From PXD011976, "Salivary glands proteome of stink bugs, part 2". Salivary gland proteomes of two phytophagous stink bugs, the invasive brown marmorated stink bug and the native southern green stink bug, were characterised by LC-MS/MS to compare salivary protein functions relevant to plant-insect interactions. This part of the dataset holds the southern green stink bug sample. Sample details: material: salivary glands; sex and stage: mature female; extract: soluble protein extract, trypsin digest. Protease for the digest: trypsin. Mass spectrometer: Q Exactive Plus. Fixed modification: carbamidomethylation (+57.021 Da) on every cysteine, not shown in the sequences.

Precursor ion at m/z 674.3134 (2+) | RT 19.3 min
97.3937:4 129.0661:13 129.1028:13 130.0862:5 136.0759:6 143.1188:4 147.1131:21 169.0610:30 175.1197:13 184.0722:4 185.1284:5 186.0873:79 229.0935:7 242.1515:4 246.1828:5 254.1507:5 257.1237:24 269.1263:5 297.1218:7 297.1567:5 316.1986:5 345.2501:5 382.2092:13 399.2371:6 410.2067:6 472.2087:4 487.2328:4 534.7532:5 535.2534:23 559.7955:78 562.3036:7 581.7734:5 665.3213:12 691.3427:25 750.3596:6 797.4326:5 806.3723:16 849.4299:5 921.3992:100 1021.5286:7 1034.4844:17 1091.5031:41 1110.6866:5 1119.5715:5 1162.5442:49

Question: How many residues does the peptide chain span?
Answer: 13 residues.

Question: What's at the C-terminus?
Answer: Lysine (K)

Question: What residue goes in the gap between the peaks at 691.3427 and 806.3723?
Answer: The gap is 115.0296, which matches aspartate (D), residue mass 115.0269.

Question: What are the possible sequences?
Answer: GQAGLN[Deamidated]DEGCVVK (prob. 0.99)

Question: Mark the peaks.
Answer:
y1 +K 147.1131
y2 +V 246.1828
y3 +V 345.2501
y5 +GC 562.3036
y6 +E 691.3427
y7 +D 806.3723
y8 +N[Deamidated] 921.3992
y9 +L 1034.4844
y10 +G 1091.5031
y11 +A 1162.5442
y11(2+) 581.7734
b2 +GQ 186.0873
b3 +A 257.1237
y1-H2O 129.1028
y1-NH3 130.0862
b2-NH3 169.0610
b4-NH3 297.1218
b5-NH3 410.2067
internal AG 129.0661
internal AGL 242.1515

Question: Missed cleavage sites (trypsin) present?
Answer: No site was missed.